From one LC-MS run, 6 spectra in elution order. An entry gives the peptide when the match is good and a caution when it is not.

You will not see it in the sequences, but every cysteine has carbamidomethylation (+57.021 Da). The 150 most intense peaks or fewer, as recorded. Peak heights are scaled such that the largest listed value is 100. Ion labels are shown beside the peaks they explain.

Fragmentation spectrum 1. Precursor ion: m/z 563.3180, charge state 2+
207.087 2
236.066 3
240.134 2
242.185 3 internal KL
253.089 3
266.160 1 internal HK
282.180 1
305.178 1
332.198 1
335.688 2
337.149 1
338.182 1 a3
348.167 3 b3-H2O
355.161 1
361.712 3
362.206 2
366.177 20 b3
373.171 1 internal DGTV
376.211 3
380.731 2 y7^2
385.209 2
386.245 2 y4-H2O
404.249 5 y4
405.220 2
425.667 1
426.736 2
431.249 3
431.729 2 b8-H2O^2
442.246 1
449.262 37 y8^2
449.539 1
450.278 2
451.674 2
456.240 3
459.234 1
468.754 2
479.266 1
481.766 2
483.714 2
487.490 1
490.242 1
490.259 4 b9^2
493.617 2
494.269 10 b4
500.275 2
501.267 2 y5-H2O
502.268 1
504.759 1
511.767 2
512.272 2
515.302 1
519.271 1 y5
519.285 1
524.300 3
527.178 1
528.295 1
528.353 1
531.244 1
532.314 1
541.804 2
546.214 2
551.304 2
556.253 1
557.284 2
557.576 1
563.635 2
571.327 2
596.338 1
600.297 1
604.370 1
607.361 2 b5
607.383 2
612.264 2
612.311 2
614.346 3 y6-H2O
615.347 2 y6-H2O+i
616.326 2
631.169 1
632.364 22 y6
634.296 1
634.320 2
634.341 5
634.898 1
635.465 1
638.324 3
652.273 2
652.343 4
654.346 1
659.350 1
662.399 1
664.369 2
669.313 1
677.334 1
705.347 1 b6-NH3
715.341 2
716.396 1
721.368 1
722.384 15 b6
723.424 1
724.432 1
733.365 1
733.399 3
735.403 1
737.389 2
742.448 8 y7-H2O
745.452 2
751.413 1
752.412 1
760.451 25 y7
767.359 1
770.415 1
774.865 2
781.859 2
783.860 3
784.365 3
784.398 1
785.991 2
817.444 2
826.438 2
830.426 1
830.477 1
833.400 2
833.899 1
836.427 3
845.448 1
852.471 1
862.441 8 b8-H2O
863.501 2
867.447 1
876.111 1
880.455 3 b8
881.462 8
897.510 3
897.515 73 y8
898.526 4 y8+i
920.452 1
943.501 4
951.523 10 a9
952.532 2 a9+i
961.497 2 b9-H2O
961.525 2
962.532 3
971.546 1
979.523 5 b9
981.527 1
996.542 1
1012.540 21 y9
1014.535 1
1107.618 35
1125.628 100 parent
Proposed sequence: LDHKLDGTVK
ID confidence: almost certain
Mass error: +2.2 ppm
Bonds covered: 8 of 9
Protein: Long-chain fatty acid transport protein (CCNA_02179, A0A0H3CA13)

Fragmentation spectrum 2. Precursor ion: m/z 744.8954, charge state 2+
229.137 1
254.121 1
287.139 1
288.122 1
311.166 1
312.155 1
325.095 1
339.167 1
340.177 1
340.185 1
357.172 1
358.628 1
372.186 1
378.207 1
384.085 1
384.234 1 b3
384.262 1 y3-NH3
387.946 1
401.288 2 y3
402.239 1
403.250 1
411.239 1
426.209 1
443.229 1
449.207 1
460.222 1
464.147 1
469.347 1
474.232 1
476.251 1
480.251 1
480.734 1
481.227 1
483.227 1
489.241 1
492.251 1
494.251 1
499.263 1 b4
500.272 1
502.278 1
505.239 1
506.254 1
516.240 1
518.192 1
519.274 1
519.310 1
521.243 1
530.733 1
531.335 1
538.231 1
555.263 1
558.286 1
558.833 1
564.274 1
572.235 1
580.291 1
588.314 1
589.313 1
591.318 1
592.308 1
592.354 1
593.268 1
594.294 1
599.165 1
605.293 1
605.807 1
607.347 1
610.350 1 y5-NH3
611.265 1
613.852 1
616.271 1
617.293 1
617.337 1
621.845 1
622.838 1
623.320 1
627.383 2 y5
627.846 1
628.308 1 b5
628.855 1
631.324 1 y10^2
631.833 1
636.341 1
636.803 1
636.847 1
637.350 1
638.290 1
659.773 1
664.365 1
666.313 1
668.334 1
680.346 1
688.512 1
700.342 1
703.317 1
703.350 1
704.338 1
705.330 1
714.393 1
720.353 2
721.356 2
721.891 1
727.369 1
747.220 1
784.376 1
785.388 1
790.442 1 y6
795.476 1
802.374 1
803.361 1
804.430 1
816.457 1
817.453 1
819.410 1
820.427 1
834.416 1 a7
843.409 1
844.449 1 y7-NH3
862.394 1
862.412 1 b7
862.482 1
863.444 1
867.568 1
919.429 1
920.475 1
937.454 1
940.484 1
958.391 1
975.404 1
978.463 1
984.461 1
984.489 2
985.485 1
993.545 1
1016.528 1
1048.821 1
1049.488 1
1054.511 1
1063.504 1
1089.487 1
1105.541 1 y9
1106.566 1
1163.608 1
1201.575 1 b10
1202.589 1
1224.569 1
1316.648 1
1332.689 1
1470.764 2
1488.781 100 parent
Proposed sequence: LNRDEAYPELLR
ID confidence: highly likely
Mass error: +2.0 ppm
Bonds covered: 8 of 11
Protein: Phosphoesterase (CCNA_01190, A0A0H3C7I9)

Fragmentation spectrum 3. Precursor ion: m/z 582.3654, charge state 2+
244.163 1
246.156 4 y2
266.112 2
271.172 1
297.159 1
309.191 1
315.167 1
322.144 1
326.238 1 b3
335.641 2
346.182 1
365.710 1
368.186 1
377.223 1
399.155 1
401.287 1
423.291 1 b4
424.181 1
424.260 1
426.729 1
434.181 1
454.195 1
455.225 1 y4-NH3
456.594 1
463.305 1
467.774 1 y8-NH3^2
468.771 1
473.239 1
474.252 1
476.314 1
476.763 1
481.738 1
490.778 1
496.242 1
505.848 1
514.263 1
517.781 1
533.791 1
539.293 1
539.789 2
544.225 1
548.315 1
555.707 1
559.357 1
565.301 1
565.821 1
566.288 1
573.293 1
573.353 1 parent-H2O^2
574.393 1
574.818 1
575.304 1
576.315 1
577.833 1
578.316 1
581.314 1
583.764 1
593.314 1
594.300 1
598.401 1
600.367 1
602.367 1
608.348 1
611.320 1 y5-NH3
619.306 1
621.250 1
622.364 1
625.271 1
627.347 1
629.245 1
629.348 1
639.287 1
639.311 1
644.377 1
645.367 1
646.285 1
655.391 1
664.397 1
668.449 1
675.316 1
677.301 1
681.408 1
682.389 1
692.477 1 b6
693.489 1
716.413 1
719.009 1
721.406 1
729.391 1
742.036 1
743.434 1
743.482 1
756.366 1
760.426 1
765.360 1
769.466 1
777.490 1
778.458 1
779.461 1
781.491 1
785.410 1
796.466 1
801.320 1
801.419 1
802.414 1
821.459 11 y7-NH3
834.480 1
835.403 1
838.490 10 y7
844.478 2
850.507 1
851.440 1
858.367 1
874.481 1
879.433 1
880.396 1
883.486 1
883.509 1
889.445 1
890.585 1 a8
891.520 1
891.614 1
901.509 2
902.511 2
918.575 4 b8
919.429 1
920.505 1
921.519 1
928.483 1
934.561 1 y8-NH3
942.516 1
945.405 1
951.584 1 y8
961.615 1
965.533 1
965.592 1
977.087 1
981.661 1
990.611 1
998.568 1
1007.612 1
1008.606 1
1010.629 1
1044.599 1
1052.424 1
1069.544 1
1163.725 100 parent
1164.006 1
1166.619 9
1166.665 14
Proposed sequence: IVIPIRPEAR
ID confidence: about even

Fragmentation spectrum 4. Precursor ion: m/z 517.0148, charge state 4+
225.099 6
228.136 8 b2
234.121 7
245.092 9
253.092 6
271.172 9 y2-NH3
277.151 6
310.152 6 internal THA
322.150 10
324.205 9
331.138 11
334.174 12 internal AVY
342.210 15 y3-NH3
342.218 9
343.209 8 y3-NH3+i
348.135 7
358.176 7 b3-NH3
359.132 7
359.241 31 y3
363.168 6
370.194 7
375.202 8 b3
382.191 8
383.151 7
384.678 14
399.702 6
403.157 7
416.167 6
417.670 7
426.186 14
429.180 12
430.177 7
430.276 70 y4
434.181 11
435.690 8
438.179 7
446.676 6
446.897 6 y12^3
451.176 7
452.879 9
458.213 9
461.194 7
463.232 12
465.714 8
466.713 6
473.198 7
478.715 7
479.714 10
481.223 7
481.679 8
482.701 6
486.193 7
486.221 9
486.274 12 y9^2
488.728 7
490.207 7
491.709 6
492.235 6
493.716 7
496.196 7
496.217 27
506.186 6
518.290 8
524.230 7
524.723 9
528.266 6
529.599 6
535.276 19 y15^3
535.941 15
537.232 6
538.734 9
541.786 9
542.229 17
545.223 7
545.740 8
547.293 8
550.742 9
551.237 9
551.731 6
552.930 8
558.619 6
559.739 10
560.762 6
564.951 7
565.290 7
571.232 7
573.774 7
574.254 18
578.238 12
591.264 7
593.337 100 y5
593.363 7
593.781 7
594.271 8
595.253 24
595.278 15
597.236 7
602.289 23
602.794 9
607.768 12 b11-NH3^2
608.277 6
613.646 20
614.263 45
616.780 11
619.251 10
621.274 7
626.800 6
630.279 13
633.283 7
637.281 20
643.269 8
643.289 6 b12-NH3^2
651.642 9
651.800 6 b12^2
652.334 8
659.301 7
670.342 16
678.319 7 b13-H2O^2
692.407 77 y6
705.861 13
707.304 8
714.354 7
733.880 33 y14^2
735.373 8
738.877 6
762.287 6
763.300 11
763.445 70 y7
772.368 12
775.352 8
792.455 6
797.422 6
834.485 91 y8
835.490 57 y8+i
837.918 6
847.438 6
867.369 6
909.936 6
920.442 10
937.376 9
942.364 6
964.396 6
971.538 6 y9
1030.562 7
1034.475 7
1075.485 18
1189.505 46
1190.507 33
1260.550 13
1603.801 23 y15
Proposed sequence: LNFSHGAHETHAAVYAAIR
ID confidence: almost certain
Mass error: +0.6 ppm
Bonds covered: 12 of 18
Protein: Pyruvate kinase (CCNA_02130, A0A0H3C915)

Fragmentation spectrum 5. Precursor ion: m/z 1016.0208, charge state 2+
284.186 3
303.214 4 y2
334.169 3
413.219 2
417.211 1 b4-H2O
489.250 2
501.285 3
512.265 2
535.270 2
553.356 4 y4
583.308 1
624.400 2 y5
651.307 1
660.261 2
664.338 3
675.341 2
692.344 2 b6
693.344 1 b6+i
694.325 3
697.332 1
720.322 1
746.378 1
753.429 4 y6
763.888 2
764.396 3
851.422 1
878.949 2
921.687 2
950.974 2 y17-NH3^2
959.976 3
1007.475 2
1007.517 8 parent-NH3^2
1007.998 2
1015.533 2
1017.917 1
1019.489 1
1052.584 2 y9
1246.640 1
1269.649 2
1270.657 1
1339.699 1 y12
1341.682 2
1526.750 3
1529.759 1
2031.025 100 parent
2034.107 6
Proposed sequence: IYGTAWASEADLEAHLKR
ID confidence: highly likely
Mass error: +2.4 ppm
Bonds covered: 6 of 17
Protein: Threonine--tRNA ligase (thrS, B8GZS7)

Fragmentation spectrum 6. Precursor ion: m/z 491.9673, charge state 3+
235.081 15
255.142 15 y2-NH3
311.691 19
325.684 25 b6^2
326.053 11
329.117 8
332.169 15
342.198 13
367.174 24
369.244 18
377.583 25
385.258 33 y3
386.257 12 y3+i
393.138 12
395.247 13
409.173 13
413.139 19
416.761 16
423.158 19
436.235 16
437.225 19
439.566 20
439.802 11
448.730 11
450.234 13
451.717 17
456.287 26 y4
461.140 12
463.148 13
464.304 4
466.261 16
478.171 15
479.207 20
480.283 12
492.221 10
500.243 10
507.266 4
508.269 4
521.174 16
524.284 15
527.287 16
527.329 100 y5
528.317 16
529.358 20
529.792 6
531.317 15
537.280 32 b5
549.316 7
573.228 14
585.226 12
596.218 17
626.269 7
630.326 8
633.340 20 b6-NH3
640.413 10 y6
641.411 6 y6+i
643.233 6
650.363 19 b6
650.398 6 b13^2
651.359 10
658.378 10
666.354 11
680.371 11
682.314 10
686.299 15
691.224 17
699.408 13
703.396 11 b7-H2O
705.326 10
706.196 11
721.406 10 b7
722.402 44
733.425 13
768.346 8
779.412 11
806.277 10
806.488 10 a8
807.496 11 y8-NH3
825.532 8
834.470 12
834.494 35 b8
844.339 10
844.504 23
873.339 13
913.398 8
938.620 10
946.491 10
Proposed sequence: TLAHNLALIAALPR
ID confidence: almost certain
Mass error: -1.8 ppm
Bonds covered: 8 of 13
Protein: Dihydropteroate synthase (CCNA_03332, A0A0H3CCU6)

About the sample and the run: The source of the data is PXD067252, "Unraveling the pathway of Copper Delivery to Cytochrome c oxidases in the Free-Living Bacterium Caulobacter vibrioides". Organism(s): Caulobacter vibrioides NA1000. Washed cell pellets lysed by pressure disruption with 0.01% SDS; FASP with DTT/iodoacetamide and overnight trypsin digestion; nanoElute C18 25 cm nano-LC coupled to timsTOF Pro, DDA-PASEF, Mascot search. Recorded for this sample: strain: NA1000; material: whole cells. The proteins were cleaved with trypsin. MS used: timsTOF Pro.